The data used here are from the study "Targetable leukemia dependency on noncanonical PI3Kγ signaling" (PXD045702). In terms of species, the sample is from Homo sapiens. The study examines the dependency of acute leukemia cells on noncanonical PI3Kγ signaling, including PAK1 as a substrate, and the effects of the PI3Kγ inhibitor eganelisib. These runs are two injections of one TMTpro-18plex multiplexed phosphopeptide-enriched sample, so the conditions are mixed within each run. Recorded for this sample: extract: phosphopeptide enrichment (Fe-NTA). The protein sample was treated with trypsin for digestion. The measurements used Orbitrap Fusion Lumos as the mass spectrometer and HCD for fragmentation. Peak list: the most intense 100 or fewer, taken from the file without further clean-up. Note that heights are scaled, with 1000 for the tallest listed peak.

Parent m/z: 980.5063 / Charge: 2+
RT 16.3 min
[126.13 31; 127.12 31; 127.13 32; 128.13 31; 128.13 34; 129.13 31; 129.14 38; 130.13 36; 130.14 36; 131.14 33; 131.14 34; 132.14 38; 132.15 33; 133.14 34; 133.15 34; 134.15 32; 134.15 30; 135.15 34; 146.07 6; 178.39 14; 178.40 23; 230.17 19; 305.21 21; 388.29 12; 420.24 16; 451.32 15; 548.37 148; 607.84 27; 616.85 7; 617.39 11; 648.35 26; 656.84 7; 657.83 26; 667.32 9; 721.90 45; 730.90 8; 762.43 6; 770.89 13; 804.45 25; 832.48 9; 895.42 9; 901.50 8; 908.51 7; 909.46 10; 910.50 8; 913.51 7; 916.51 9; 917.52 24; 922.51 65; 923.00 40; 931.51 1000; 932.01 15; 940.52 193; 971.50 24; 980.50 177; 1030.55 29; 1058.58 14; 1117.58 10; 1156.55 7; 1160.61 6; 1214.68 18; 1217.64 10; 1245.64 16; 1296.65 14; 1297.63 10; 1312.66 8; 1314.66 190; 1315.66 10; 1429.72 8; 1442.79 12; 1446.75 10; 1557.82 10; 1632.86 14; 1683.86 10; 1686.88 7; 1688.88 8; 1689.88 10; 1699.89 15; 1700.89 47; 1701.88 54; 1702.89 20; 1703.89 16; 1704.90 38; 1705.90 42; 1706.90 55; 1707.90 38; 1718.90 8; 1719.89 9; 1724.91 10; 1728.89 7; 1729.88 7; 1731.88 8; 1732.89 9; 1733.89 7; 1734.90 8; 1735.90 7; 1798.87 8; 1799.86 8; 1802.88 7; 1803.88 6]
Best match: [TMTpro]-DLDRPESQS[Phospho]PK[TMTpro], probability 99%
Elemental formula: C68[13C]14H137N18[15N]4O30P | Theoretical neutral mass: 1958.9960 Da | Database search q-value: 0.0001 | Source protein: General transcription factor 3C polypeptide 2 (GTF3C2, Q8WUA4) | Organism: Homo sapiens | Neutral mass: 1958.998 Da | Order not shown by the fragments: L2-D3
Fragment annotation:
* 931.51 = precursor-H3PO4++
* 1314.66 = b9-H3PO4+
* 980.50 = precursor++
* 548.37 = y2+
* 721.90 = y10-H3PO4++
* 129.14 = reporter ion
* 132.14 = reporter ion
* 130.14 = reporter ion
* 130.13 = reporter ion
* 133.15 = reporter ion
* 135.15 = reporter ion
* 131.14 = reporter ion
* 128.13 = reporter ion
* 133.14 = reporter ion
* 131.14 = reporter ion
* 132.15 = reporter ion
* 127.13 = reporter ion
* 134.15 = reporter ion
* 126.13 = reporter ion
* 128.13 = reporter ion
* 129.13 = reporter ion
* 127.12 = reporter ion
* 134.15 = reporter ion
* 1030.55 = b6+
* 607.84 = y8-H3PO4++
* 648.35 = b3+
* 657.83 = b9-H3PO4++
* 804.45 = b4+
* 971.50 = precursor-H2O++
* 305.21 = whole tag
* 1214.68 = y8-H3PO4+
* 420.24 = b1+
* 1245.64 = b8+
* 932.01 = precursor-H3PO4++ isotope
* 451.32 = y1+
* 1058.58 = y7-H3PO4+
* 770.89 = y10++
* 1442.79 = y10-H3PO4+
* 617.39 = y3-H3PO4+
* 1217.64 = a8+
* 1315.66 = b9-H3PO4+ isotope
* 1117.58 = b7+
* 832.48 = y5-H3PO4+
* 1312.66 = y8+
* 901.50 = b5+
* 656.84 = y8++
* 1156.55 = y7+